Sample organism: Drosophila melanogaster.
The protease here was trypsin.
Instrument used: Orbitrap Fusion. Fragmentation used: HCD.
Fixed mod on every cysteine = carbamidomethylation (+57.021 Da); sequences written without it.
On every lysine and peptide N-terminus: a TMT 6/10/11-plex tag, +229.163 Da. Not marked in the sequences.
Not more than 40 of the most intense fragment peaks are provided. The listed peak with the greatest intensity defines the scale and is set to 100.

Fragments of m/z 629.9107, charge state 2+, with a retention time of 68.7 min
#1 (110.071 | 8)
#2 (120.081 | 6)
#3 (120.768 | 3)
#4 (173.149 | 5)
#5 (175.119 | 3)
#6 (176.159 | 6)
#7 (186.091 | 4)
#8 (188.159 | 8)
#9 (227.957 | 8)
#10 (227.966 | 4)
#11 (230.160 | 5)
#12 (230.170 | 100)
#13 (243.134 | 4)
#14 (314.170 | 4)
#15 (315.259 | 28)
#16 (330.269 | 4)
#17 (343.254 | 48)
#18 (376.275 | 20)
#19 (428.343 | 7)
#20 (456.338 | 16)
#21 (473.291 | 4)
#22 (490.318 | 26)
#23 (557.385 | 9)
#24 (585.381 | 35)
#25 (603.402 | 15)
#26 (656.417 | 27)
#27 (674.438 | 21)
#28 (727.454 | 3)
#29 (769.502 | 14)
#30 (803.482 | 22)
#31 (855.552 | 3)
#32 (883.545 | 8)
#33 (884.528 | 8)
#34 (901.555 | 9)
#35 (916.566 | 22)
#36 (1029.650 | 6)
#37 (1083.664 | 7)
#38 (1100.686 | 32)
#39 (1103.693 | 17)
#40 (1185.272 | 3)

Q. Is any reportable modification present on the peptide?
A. No reportable modification.

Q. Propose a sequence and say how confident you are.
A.
1. LIEALNK: 99%

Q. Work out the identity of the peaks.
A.
230.170 cleaved tag
243.134 int(IE)
314.170 int(IEA)
315.259 a1
343.254 b1
376.275 y1
428.343 a2
456.338 b2
473.291 y2-NH3
490.318 y2
557.385 a3
585.381 b3
603.402 y3
656.417 b4
674.438 y4
769.502 b5
803.482 y5
855.552 a6
883.545 b6
916.566 y6

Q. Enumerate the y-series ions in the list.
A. y1, y2, y3, y4, y5 and y6.